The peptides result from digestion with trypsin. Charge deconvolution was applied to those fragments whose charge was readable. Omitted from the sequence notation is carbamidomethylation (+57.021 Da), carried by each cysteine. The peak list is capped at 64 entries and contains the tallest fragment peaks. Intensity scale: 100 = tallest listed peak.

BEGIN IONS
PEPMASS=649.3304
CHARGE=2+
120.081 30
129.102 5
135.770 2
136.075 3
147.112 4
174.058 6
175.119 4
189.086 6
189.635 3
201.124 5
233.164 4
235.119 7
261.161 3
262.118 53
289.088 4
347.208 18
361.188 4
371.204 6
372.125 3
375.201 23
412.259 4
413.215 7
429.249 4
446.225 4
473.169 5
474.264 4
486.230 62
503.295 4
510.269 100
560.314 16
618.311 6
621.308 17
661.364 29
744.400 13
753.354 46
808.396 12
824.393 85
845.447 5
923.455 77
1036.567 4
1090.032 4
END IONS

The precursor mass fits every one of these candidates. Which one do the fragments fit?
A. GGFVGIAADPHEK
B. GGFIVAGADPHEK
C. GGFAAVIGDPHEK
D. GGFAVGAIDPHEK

The answer is B. Matched fragment ions of the b and y series: 5 for A, 9 for B, 4 for C and 4 for D.

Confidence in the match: 99%
Assignments: immonium F (120.081), y1-H2O (129.102), y1 (147.112), int. FI-CO (233.164), int. PH (235.119), int. FI (261.161), b3 (262.118), a4 (347.208), b4 (375.201), y3 (413.215), b5 (474.264), y4 (510.269), y7 (753.354), y8 (824.393), y9 (923.455)